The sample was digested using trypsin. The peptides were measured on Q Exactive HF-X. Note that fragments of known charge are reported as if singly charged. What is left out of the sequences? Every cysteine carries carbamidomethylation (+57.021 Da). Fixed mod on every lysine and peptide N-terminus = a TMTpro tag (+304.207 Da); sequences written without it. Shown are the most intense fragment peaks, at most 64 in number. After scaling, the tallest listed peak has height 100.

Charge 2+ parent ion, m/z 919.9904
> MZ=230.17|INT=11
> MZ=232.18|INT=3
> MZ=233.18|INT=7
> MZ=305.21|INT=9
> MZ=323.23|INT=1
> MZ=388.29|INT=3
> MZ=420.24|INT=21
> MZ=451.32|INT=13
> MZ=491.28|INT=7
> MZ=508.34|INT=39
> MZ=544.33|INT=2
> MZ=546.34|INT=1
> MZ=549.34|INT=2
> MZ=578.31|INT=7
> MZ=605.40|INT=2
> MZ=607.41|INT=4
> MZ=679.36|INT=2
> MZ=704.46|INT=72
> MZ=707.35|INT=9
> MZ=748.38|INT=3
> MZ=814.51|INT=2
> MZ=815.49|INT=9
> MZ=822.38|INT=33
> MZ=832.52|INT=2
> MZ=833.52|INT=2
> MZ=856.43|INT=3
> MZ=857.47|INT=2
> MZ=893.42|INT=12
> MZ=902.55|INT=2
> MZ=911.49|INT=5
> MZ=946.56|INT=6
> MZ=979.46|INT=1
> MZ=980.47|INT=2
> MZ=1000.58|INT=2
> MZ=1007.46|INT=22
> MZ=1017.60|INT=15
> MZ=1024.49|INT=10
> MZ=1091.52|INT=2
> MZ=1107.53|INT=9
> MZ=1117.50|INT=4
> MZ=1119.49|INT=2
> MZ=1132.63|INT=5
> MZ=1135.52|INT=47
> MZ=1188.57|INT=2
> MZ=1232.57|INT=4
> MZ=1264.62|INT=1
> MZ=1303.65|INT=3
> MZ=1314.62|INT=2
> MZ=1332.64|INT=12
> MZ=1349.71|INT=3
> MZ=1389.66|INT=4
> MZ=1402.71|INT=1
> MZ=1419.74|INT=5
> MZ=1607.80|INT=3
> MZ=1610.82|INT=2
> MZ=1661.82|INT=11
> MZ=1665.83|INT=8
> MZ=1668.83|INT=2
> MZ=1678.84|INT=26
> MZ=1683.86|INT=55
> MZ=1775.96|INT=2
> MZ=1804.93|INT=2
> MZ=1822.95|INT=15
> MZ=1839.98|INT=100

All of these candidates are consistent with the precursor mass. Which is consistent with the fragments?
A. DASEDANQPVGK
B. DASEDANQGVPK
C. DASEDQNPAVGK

It's A: DASEDANQPVGK.

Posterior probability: 99%
What each peak is:
- y1, 451.32
- y2, 508.34
- y3, 607.41
- y4, 704.46
- y5, 832.52
- y6, 946.56
- y7, 1017.60
- y8, 1132.63
- y11, 1419.74
- b1, 420.24
- b2, 491.28
- b3, 578.31
- b4, 707.35
- b5, 822.38
- b6, 893.42
- b7, 1007.46
- b8, 1135.52
- b9, 1232.57
- y5-NH3, 815.49
- y7-NH3, 1000.58
- y11-NH3, 1402.71
- b8-H2O, 1117.50
- b10-NH3, 1314.62
- a4, 679.36
- a7, 979.46
- a8, 1107.53
- precursor-NH3++, 911.49
- tag ion, 305.21
- a7 13C, 980.47